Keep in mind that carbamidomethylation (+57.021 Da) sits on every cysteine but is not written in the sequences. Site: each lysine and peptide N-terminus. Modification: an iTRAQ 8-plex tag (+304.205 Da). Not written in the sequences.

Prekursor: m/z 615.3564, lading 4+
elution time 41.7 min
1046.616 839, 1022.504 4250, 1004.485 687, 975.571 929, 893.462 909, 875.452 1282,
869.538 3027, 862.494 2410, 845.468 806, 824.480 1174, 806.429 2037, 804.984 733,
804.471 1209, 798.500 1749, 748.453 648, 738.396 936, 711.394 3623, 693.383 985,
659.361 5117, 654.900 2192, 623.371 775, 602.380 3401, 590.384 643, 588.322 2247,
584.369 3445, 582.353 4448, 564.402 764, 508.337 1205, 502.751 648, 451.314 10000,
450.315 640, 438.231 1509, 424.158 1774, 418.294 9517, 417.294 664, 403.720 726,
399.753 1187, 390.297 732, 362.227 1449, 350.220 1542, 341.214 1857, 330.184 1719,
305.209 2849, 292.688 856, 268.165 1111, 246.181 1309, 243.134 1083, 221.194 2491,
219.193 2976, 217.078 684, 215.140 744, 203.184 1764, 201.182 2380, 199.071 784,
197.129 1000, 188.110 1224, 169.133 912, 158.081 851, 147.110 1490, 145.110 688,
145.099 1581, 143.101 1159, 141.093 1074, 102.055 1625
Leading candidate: IISKEEIEGLDDGK 99%
Modified residues: only the fixed ones
Explained intensity: 27%
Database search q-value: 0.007
Taxon: Penaeus vannamei
Order taken from the database: I2-E5, I7-G9
Peaks accounted for: 451.314 (y(1)) | 418.294 (b(1)) | 305.209 (cleaved tag) | 654.900 (b(6)++) | 102.055 (immonium E) | 804.471 (b(9)++) | 508.337 (y(2)) | 738.396 (y(4)) | 623.371 (y(3)) | 390.297 (a(1)) | 590.384 (b(5)++)

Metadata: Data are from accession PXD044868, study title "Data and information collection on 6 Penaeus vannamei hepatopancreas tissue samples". Material from Penaeus vannamei was analysed. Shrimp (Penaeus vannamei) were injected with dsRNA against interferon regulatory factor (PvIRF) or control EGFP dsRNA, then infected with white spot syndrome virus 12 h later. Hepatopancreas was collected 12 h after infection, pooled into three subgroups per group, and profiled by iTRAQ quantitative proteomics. Recorded for this sample: material: hepatopancreas; treatment: white spot syndrome virus infection; time: 12 h post infection. Proteolysis was carried out with trypsin. Source instrument: Q Exactive HF.